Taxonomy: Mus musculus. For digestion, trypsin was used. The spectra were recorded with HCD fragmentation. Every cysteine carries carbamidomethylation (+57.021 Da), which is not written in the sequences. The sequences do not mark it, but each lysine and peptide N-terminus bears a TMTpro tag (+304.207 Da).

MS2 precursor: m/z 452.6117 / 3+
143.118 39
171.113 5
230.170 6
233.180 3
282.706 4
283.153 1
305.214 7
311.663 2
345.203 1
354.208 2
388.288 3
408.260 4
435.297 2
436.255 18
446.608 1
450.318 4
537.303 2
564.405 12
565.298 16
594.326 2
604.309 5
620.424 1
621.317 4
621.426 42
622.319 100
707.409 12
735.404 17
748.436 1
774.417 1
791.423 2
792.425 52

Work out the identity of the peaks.
564.405: y2
282.706: y2²⁺
621.426: y3
436.255: b1
565.298: b2
622.319: b3
735.404: b4
792.425: b5
604.309: b3-H2O
774.417: b5-H2O
408.260: a1
537.303: a2
594.326: a3
707.409: a4
446.608: precursor-H2O³⁺
143.118: internal GI-CO
171.113: internal GI
305.214: intact tag

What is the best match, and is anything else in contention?
MEGIGLK (confident, 99%)

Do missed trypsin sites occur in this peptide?
There are none.